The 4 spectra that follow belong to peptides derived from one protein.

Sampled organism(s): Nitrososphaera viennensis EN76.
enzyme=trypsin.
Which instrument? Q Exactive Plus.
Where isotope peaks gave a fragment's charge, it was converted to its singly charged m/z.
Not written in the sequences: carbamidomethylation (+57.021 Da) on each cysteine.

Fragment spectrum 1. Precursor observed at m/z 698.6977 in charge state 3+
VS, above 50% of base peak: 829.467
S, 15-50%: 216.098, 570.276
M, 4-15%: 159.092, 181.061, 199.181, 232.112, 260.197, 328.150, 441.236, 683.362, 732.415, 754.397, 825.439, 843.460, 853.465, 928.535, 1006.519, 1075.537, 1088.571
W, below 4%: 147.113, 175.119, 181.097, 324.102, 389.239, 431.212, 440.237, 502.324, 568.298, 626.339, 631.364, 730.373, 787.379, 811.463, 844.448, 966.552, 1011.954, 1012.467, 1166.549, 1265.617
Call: SQLDKGTLYCVPTELEIK [99%]
Fragment matches: y1 at 147.11, b2 at 216.10, y2 at 260.20, YC internal at 324.10, PTE internal at 328.15, y3 at 389.24, PTEL internal at 441.24, y4 at 502.32, PTELE internal at 570.28, y5 at 631.36, PTELEI internal at 683.36, b7 at 730.37, y6 at 732.42, y7-H2O at 811.46, b8-H2O at 825.44, y7 at 829.47, b8 at 843.46, y8 at 928.54, b9 at 1006.52, y9 at 1088.57, b10 at 1166.55, b11 at 1265.62

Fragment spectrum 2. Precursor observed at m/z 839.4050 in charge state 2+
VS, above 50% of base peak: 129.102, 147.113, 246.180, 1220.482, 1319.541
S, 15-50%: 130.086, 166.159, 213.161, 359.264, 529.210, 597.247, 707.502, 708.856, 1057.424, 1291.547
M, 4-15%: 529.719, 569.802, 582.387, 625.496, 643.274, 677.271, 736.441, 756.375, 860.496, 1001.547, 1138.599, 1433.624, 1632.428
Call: FDGGYHGAHDYVLVK [99%]
Fragment matches: y1-H2O at 129.10, y1-NH3 at 130.09, y1 at 147.11, VL internal at 213.16, y2 at 246.18, y3 at 359.26, b10++ at 529.21, y10++ at 569.80, b6 at 677.27, y9 at 1001.55, b10 at 1057.42, y10 at 1138.60, b11 at 1220.48, a12 at 1291.55, b12 at 1319.54

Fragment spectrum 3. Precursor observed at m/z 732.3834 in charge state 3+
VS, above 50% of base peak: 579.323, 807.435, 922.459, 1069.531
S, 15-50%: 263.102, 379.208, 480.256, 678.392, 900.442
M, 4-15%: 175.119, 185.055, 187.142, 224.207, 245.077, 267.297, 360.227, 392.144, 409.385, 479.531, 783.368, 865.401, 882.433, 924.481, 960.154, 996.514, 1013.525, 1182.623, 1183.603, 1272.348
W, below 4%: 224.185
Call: ITQQNDTVLIFDEVVTGFR [99%]
Fragment matches: y1 at 175.12, a2 at 187.14, DE internal at 245.08, FD internal at 263.10, y3 at 379.21, FDE internal at 392.14, y4 at 480.26, y5 at 579.32, y6 at 678.39, b7-H2O at 783.37, y7 at 807.44, b8-H2O at 882.43, b8 at 900.44, y8 at 922.46, b9 at 1013.53, y9 at 1069.53, y10 at 1182.62

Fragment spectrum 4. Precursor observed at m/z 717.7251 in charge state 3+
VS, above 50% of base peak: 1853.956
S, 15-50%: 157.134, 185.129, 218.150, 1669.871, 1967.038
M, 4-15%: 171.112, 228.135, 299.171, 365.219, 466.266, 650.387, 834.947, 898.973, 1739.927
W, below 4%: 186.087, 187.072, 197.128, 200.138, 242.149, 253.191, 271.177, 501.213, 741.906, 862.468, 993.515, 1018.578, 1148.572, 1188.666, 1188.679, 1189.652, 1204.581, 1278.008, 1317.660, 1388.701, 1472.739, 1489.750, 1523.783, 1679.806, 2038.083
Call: LALGGAGEFFGIRPDLATFAK [99%]
Fragment matches: a2 at 157.13, LG internal at 171.11, b2 at 185.13, GGA internal at 186.09, GE internal at 187.07, y2-H2O at 200.14, y2 at 218.15, LGG internal at 228.14, ALG internal at 242.15, ALGG internal at 299.17, y3 at 365.22, y4 at 466.27, y6 at 650.39, y13++ at 741.91, y15++ at 834.95, y8 at 862.47, y17++ at 898.97, y9 at 1018.58, y11 at 1188.68, y16 at 1739.93, y18 at 1853.96, y19 at 1967.04, y20 at 2038.08

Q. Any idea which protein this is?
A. Glutamate-1-semialdehyde 2,1-aminomutase (hemL2, A0A060HNL0).

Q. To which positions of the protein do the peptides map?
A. SQLDKGTLYCVPTELEIK (87-104), FDGGYHGAHDYVLVK (148-162), ITQQNDTVLIFDEVVTGFR (234-252), LALGGAGEFFGIRPDLATFAK (253-273).

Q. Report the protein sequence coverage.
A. 73 of 441 residues; coverage 17%.